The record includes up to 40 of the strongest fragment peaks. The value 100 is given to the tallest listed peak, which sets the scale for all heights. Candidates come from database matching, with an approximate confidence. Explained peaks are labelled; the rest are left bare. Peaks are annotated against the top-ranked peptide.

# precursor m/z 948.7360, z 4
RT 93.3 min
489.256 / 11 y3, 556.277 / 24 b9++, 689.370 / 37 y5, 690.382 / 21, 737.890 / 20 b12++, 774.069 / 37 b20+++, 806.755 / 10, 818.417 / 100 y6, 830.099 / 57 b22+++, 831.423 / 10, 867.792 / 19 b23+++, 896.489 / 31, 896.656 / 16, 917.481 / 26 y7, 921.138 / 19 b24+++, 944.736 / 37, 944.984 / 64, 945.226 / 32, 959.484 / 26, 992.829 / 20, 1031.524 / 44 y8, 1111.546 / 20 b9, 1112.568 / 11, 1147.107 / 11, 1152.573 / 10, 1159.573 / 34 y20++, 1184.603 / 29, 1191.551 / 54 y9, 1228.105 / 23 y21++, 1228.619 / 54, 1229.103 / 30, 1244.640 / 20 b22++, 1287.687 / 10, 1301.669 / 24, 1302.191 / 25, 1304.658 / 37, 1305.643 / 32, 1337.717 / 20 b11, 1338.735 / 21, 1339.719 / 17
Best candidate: ELPMRNLQEILHGAVRFSNNPALC(cam)NVESIQWR
Match confidence: very likely, 90%
Modified residues: carbamidomethylation on C24; Error: +0.0 ppm; Share of listed intensity explained: 49%; Bond coverage: 11 of 31; Protein match: Epidermal growth factor receptor (EGFR, P00533); Protein positions: 134-165; Protein's organism: Homo sapiens; Neutral mass: 3790.915 Da; Residues whose order the peaks leave open: E1-E9, G13-N20, P21-A22, S28-I29, Q30-R32

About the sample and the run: The sample was taken from Homo sapiens. Sample conditions: material: cells; genotype: EGFR T1041A; treatment: EGF; extract: EGFR immunoprecipitate; method: AP-MS, Q Exactive. For digestion, trypsin was used. Fragment ions were generated by HCD.